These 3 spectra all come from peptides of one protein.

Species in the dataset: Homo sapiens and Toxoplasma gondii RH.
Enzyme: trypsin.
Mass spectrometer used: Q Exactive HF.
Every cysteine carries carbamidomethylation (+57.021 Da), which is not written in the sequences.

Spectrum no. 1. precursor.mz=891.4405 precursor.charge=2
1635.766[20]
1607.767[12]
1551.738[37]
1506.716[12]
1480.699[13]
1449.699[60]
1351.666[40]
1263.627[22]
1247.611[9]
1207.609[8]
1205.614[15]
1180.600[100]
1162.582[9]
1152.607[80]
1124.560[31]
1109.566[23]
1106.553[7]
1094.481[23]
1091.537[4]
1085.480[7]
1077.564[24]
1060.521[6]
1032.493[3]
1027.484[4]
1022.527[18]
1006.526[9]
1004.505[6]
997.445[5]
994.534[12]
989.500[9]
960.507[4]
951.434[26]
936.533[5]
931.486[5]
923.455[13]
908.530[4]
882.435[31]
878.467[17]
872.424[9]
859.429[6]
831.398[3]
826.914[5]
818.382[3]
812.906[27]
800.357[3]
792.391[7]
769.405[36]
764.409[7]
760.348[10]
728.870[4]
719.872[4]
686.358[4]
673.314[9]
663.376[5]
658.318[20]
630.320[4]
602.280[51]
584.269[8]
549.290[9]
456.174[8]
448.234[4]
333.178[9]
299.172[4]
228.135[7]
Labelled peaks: 333.178 -> y3 +GEK, 602.280 -> y6 +PGD, 673.314 -> y7 +A, 760.348 -> y8 +S, 1124.560 -> y12, 719.872 -> y15++ +SAR, 769.405 -> y16++ +V, 826.914 -> y17++ +D, 658.318 -> b6, 923.455 -> b9 +PPA, 1022.527 -> b10 +V, 1109.566 -> b11 +S, 1180.600 -> b12 +A, 1449.699 -> b15 +PGD, 1506.716 -> b16 +G, 1635.766 -> b17 +E, 818.382 -> b17++, 584.269 -> y6-H2O, 1106.553 -> y12-H2O, 1263.627 -> y13-NH3, 1162.582 -> b12-H2O, 630.320 -> b13-H2O++, 994.534 -> a10, 1152.607 -> a12, 1607.767 -> a17, 882.435 -> parent-H2O++, 456.174 -> int. PGDGE
Candidate peptides:
1. EDVSARPPAVSAPGDGEK (0.99)

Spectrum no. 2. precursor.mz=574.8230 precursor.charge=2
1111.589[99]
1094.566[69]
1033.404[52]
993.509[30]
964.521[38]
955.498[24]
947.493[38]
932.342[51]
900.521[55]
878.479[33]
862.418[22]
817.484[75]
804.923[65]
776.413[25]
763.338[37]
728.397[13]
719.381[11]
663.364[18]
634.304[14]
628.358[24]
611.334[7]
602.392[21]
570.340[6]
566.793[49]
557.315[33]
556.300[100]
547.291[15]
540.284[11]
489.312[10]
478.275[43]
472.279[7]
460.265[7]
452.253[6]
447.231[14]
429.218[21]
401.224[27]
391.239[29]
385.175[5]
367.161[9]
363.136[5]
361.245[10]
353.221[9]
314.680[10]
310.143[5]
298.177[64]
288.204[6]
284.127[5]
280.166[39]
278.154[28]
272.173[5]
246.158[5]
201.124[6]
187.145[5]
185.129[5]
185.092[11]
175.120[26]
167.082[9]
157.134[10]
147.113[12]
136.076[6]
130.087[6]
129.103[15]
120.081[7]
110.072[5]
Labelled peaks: 147.113 -> y1 +K, 361.245 -> y3 +TL, 489.312 -> y4 +Q, 602.392 -> y5 +L, 817.484 -> y7 +SQ, 964.521 -> y8 +M(+15.99), 185.129 -> b2 +AL, 129.103 -> y1-H2O, 130.087 -> y1-NH3, 472.279 -> y4-NH3, 900.521 -> y8-CH4SO, 947.493 -> y8-NH3, 157.134 -> a2
Candidate peptides:
1. ALM(+15.99)SQLQTLK (0.99)

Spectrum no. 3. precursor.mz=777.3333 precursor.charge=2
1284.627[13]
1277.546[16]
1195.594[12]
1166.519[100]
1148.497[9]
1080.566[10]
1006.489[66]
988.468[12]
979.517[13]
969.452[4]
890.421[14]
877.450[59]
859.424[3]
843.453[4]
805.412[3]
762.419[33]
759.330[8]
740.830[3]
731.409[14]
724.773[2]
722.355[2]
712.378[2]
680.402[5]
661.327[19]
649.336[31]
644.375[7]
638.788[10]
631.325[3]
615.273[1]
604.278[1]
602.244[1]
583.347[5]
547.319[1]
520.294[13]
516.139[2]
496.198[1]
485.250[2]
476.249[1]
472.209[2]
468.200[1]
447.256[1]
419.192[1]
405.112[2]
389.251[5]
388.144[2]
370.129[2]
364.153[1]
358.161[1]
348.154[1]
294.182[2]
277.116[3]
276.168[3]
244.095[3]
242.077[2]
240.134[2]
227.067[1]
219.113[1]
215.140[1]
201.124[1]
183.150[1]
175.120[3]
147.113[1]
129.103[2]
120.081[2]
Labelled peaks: 175.120 -> y1 +R, 276.168 -> y2 +T, 389.251 -> y3 +L, 520.294 -> y4 +M, 649.336 -> y5 +E, 762.419 -> y6 +I, 877.450 -> y7 +D, 1006.489 -> y8 +E, 1166.519 -> y9 +C, 388.144 -> b4, 631.325 -> y5-H2O, 1277.546 -> y10-NH3, 638.788 -> y10-H2O++, 242.077 -> b3-H2O, 215.140 -> int. LT, 244.095 -> int. DQ, 358.161 -> int. EDI
Candidate peptides:
1. GSDQCEDIEMLTR (0.99)

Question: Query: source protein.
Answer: Dynamin-like protein, putative (BN1205_058930, B9Q341, Toxoplasma gondii).

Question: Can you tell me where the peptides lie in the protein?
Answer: EDVSARPPAVSAPGDGEK (6-23), GSDQCEDIEMLTR (183-195), ALMSQLQTLK (694-703).

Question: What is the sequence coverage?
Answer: They cover 5% of the protein, 41 of its 860 residues.